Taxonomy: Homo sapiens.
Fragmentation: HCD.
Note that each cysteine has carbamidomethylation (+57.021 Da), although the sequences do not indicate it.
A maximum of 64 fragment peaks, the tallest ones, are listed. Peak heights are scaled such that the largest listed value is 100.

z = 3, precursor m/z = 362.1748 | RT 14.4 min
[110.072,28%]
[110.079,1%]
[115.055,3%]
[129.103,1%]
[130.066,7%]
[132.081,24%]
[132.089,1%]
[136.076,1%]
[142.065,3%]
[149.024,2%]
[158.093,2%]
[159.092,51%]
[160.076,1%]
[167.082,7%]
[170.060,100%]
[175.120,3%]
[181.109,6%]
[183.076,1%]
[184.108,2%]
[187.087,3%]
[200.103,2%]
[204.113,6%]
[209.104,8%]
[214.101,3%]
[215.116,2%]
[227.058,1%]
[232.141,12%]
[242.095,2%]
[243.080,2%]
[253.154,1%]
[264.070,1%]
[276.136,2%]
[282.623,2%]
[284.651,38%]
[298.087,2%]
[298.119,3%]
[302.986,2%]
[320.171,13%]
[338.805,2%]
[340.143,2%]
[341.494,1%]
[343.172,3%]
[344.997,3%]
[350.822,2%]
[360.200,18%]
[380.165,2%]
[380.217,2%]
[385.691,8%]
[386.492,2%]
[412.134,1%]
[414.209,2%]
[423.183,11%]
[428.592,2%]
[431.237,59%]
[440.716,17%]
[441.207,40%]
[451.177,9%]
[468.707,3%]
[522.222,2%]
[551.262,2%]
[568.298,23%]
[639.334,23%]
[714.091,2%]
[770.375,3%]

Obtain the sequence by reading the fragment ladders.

The precursor m/z of 362.1748 at charge 3+ translates to a neutral mass of 1083.503 Da.

y series, read from the C-terminus, starting from water plus a proton (19.018):
y1 175.120: +156.102 = R
y2 232.141: +57.021 = G
y3 360.200: +128.059 = Q
y4 431.237: +71.037 = A
y5 568.298: +137.061 = H
y6 639.334: +71.036 = A
y7 770.375: +131.041 = M
Last y ion to whole peptide (MH+): 314.13 = a gap, perhaps Q + W

These singly charged ions give only part of the sequence: <gap 314.13>MAHAQGR.

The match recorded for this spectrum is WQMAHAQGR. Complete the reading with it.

WQ weighs 314.138, for the gap of 314.13.
The whole peptide comes to 1083.503 Da, against 1083.503 measured.

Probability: 99%
Fragment ions: 431.24 y4, 159.09 W immonium, 441.21 y8-NH3²⁺, 284.65 y5²⁺, 110.07 H immonium, 639.33 y6, 568.30 y5, 360.20 y3, 320.17 y6²⁺, 232.14 y2, 209.10 int. AH, 385.69 y7²⁺, 181.11 int. AH-CO, 175.12 y1, 343.17 y3-NH3, 298.12 b2-NH3, 770.38 y7, 158.09 y1-NH3, 414.21 y4-NH3, 215.12 y2-NH3, 340.14 int. MAH, 276.14 y5-NH3²⁺, 200.10 int. AQ